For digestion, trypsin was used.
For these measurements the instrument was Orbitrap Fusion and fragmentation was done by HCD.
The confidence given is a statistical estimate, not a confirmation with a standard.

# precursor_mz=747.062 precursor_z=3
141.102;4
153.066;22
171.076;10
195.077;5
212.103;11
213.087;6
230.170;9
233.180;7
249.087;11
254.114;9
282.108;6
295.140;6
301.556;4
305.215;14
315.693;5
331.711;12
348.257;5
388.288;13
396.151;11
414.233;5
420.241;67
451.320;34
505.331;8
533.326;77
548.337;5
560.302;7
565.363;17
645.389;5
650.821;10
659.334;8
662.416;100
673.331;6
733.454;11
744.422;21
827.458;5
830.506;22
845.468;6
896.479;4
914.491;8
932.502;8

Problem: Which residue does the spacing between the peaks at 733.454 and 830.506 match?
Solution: Taking the difference yields 97.052, in agreement with proline (P), residue mass 97.053.

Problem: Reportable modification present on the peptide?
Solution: Yes, this peptide carries a TMTpro tag on the N-terminus, oxidation on M8 and a TMTpro tag on K15.

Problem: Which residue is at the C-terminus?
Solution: Lysine, i.e. K.

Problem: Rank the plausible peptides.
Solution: (tmtpro)-DIPNTSSM(ox)ENPAPNK(tmtpro)
Probability: 90%
Competing matches: n/a

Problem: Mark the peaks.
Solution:
  212.103 int PN
  305.215 whole tag
  331.711 y3 2+
  420.241 b1
  451.320 y1
  505.331 a2
  533.326 b2
  548.337 y2-NH3
  565.363 y2
  645.389 y3-NH3
  662.416 y3
  733.454 y4
  744.422 b4
  827.458 b5-H2O
  830.506 y5
  845.468 b5
  914.491 b6-H2O
  932.502 b6

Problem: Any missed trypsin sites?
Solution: No site was missed.

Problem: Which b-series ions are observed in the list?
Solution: b1, b2, b4, b5 and b6.